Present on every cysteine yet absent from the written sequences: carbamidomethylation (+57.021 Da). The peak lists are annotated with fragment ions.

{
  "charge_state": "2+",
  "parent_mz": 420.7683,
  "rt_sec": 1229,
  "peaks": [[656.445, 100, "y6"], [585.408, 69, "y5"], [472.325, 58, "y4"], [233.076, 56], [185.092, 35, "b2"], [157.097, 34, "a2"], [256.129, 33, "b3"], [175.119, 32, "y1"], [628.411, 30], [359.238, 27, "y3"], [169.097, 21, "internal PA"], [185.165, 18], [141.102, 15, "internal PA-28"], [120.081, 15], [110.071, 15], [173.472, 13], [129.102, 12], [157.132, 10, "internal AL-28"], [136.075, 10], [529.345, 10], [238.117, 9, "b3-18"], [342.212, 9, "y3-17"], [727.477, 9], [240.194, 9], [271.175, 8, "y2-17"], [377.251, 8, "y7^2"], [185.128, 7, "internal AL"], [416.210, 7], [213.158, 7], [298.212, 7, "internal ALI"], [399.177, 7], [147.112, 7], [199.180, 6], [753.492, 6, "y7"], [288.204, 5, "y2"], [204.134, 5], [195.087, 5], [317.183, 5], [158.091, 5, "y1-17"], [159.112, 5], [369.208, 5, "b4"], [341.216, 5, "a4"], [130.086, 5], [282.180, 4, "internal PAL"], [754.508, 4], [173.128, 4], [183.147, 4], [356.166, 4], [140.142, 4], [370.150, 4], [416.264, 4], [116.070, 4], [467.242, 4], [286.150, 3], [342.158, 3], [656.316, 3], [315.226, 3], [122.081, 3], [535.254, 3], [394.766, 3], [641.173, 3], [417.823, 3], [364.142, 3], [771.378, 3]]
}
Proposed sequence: SPALIALR, 0.99
Chemical formula: C38H69N11O10
Theoretical neutral mass: 839.5229 Da
Intensity explained: 61%
Backbone bonds with an ion: 7 of 7
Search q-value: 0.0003

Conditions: Species: Mus musculus. Experimental condition: material: liver tissue; health: tumour-adjacent tissue. Cleaved with trypsin. The instrument was Orbitrap Fusion, and the fragmentation method was HCD.